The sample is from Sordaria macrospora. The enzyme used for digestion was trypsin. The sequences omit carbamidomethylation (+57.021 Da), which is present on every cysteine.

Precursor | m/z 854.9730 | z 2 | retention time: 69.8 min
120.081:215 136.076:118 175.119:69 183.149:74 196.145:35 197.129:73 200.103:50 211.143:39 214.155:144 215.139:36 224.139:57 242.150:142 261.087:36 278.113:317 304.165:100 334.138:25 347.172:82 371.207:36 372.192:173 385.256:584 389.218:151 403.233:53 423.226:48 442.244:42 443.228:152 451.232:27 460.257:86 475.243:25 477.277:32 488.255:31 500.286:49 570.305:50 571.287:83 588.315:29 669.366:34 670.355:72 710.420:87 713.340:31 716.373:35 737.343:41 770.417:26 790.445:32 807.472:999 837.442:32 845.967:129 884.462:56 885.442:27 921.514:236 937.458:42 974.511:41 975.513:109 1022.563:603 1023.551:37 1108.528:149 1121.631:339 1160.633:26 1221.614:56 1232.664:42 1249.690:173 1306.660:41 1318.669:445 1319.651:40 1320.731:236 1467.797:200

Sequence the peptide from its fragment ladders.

A precursor at m/z 854.9730 with charge 2+ means a neutral mass of 1707.931 Da.

y series | from C-terminus | start H2O + H+ (19.018):
y1 175.119: +156.101 = R
y3 385.256: +210.137 = a gap that fits L/I + P (order open)
y4 500.286: +115.030 = D
y6 710.420: +210.134 = a gap that fits L/I + P (order open)
y7 807.472: +97.052 = P
y8 921.514: +114.042 = N
y9 1022.563: +101.049 = T
y10 1121.631: +99.068 = V
y11 1249.690: +128.059 = Q
y12 1320.731: +71.041 = A
y13 1467.797: +147.066 = F
From the last y ion to the whole peptide (MH+): 241.14 = a gap that fits L/I + Q (order open)

Take a proton (1.007) as the start and read the b series from the N-terminus:
b2 242.150: +241.143 = a gap that fits L/I + Q (order open)
b3 389.218: +147.068 = F
b4 460.257: +71.039 = A
b5 588.315: +128.058 = Q

What the steps support is [gap 241.143]FAQVTNP[gap 210.134]D[gap 210.137]R; they leave the rest open.

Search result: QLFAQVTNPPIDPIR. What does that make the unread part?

QL accounts for the 241.143 gap (calc. 241.143).
PI accounts for the 210.134 gap (calc. 210.137).
PI accounts for the 210.137 gap (calc. 210.137).
Calculated mass 1707.931 Da; observed 1707.931 Da.

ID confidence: firm
Ion assignments: 120.081 = F immonium, 175.119 = y1, 183.149 = PI-28 internal, 200.103 = AQ internal, 211.143 = PI internal, 214.155 = a2, 224.139 = b2-18, 242.150 = b2, 347.172 = FAQ internal, 371.207 = b3-18, 372.192 = b3-17, 385.256 = y3, 389.218 = b3, 423.226 = PPID internal, 442.244 = b4-18, 443.228 = b4-17, 460.257 = b4, 500.286 = y4, 570.305 = b5-18, 571.287 = b5-17, 588.315 = b5, 669.366 = b6-18, 670.355 = b6-17, 710.420 = y6, 770.417 = b7-18, 790.445 = y7-17, 807.472 = y7, 845.967 = parent-18^2+, 884.462 = b8-18, 885.442 = b8-17, 921.514 = y8, 1022.563 = y9, 1121.631 = y10, 1232.664 = y11-17, 1249.690 = y11, 1320.731 = y12, 1467.797 = y13